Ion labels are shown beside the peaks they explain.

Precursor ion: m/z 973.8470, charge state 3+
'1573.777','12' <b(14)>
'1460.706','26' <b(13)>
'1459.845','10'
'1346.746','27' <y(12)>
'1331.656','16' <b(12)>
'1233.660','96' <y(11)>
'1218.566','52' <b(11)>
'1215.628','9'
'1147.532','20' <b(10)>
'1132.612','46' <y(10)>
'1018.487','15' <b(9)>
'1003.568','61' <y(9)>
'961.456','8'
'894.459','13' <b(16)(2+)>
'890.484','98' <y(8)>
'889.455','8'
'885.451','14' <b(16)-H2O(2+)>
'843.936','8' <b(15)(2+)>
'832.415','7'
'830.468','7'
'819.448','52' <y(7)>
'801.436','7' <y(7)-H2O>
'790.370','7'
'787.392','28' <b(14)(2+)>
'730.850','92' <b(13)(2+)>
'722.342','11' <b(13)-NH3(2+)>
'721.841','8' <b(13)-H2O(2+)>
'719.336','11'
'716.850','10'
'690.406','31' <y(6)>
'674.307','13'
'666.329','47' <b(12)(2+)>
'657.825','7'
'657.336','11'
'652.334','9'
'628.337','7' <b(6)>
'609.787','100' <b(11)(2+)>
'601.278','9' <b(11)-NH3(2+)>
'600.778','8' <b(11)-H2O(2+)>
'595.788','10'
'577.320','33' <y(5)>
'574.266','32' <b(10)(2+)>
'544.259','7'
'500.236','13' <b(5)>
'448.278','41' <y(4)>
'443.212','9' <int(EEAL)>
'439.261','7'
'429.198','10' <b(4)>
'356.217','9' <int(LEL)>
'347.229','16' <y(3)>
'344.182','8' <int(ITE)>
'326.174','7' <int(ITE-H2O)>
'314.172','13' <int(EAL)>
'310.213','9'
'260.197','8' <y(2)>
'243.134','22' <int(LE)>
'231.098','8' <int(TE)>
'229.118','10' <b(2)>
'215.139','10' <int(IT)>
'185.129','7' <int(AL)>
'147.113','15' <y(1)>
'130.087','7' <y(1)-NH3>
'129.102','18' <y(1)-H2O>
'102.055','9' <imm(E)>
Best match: LDEAAKNFEEALELITELAEIETSIK, probability 0.99
Chemical formula: C129H211N29O47; Precursor error: +6.1 ppm; Matched intensity: 89%; Backbone bonds with an ion: 21 of 25; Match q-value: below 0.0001; Source protein: A-type ATP synthase subunit D (atpD, Q6LYE5); Precursor neutral mass: 2918.519 Da

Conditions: The study covers Nitratidesulfovibrio vulgaris str. Hildenborough and Methanococcus maripaludis S2. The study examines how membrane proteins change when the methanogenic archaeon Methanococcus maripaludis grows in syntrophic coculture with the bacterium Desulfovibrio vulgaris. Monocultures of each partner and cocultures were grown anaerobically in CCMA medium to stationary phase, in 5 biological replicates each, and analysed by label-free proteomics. Proteins were digested with trypsin. The fragmentation method was HCD, and the measurements were made on Orbitrap Exploris 480.